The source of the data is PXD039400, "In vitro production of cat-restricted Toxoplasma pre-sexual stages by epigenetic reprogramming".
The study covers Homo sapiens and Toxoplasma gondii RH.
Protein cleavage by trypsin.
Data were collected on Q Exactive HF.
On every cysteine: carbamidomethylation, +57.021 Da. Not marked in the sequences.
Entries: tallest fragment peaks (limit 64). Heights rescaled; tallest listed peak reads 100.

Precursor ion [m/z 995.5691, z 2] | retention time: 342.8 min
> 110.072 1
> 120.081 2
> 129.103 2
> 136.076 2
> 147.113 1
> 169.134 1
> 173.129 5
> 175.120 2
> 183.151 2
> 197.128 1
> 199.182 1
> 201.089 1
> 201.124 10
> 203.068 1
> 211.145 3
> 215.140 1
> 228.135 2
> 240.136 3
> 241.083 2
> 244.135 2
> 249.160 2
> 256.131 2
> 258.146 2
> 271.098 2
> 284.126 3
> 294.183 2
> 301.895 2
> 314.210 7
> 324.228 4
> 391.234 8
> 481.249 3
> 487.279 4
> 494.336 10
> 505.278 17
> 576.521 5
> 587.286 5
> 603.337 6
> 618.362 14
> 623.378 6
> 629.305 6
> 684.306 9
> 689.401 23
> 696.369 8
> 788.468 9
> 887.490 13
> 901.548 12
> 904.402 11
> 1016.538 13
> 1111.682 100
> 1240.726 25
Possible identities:
* SIIYTTAEPLLVAINPFK, probability 0.99
Molecular formula: C95H152N20O26
Precursor error: +2.5 ppm
Bonds covered: 12 of 17
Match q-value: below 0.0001
Protein: Myosin-B/C (O00936)
Location: 132-149
Protein's organism: Toxoplasma gondii
Neutral mass: 1989.124 Da
Order taken from the database: S1-I2, Y4-A7, P9-L10
Assignments: 120.081 -> imm(F) | 129.103 -> y1-H2O | 136.076 -> imm(Y) | 147.113 -> y1 | 173.129 -> a2 | 183.151 -> int. PL-CO | 201.089 -> int. AE | 201.124 -> b2 | 211.145 -> int. PL | 228.135 -> int. IN | 294.183 -> y2 | 314.210 -> b3 | 324.228 -> int. PLL | 391.234 -> y3 | 494.336 -> int. PLLVA | 505.278 -> y4 | 618.362 -> y5 | 689.401 -> y6 | 788.468 -> y7 | 901.548 -> y8 | 1111.682 -> y10 | 1240.726 -> y11